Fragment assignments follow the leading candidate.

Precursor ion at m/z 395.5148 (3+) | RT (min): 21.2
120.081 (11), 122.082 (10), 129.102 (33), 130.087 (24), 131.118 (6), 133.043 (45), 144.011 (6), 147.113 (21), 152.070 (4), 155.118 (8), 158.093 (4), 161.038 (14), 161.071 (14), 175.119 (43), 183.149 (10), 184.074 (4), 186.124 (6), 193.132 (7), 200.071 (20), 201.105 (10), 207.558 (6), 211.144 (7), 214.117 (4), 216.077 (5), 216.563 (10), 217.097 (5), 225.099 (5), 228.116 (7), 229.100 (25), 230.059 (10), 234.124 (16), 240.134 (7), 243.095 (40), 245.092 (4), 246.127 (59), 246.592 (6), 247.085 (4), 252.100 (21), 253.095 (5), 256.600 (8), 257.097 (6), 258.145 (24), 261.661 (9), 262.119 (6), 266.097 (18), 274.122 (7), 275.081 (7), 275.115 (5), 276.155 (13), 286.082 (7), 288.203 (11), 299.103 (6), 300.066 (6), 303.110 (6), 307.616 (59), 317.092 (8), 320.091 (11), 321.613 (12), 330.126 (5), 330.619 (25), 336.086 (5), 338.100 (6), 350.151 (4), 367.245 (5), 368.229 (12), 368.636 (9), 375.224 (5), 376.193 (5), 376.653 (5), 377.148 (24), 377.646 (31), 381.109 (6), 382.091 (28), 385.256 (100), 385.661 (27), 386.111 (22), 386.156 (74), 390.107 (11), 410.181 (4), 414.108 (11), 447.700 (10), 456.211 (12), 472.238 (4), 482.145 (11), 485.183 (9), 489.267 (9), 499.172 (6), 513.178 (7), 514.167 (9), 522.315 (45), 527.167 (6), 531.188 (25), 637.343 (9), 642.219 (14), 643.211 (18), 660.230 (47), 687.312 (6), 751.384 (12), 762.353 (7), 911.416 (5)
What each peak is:
- 175.119: y(1)
- 288.203: y(2)
- 385.256: y(3)
- 193.132: y(3)++
- 522.315: y(4)
- 261.661: y(4)++
- 637.343: y(5)
- 751.384: y(6)
- 376.193: y(6)++
- 911.416: y(7)
- 456.211: y(7)++
- 274.122: b(2)
- 158.093: y(1)-NH3
- 367.245: y(3)-H2O
- 368.229: y(3)-NH3
- 447.700: y(7)-NH3++
- 133.043: a(1)
- 246.127: a(2)
- 390.107: int. C(cam)ND
- 527.167: int. C(cam)NDH
Putative peptide: C(cam)LC(cam)NDHPIR
Reliability: 0.99
Modifications: carbamidomethylation on C1 and carbamidomethylation on C3 | Calculated mass: 1183.5226 Da | Mass error: -0.1 ppm | Explained intensity: 28% | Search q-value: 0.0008 | Protein: Prolactin-inducible protein homolog (Pip, P02816) | Species: Mus musculus | Order not shown by the fragments: C1-L2

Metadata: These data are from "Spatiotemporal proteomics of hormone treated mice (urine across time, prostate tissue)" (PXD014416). The sample was prepared from Mus musculus. The sample: material: urine; treatment: untreated (before hormone pellet); time: 0 weeks. Proteins were proteolysed with trypsin. MS/MS on Q Exactive, fragmentation by HCD.